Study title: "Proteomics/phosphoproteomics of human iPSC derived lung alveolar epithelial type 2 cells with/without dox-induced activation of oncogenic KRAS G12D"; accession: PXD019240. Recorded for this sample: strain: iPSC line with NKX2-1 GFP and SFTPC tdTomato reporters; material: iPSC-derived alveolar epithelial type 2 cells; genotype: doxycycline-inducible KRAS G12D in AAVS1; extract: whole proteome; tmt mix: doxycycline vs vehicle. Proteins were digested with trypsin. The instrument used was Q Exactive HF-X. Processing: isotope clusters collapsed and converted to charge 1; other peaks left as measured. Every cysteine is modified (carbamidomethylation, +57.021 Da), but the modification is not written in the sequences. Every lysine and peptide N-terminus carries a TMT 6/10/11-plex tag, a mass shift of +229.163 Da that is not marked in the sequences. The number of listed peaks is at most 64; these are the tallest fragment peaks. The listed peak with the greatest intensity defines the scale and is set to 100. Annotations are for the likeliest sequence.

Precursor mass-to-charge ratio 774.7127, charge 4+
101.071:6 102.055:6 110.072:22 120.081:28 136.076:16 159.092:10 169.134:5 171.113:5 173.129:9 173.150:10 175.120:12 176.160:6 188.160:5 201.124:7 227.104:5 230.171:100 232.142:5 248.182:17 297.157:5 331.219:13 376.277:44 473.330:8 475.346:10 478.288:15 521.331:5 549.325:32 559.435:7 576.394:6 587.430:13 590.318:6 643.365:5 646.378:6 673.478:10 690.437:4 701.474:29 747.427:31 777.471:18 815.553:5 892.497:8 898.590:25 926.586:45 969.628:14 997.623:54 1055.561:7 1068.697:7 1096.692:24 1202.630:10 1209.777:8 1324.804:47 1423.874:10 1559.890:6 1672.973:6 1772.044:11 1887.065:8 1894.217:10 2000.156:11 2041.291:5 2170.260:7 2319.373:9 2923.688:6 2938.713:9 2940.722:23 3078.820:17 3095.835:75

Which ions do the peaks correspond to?
376.28	y1 +K
475.35	y2 +V
576.39	y3 +T
690.44	y4 +N
777.47	y5 +S
892.50	y6 +D
1055.56	y7 +Y
1202.63	y8 +F
1559.89	y9 +K
1672.97	y10 +L
1772.04	y11 +V
1887.07	y12 +D
2000.16	y13 +L
2170.26	y15 +AV
587.43	b1 +K
701.47	b2 +N
926.59	b4 +PQ
997.62	b5 +A
1096.69	b6 +V
1209.78	b7 +L
1324.80	b8 +D
1423.87	b9 +V
1894.22	b11 +LK
2041.29	b12 +F
2319.37	b14 +YD
559.44	a1
673.48	a2
898.59	a4
969.63	a5
1068.70	a6
3095.84	precursor
171.11	AV internal
173.13	TV-CO internal
201.12	TV internal
297.16	PQA internal
101.07	Q immonium
120.08	F immonium
136.08	Y immonium
230.17	cleaved tag

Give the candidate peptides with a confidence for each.
1. KNPQAVLDVLKFYDSNTVK	0.99

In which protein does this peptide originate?
Serine/threonine-protein kinase PAK 2 (PAK2, Q13177), residues 118 to 136.

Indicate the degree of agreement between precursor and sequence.
m/z calculated: 774.7123. Resulting error: +0.5 ppm.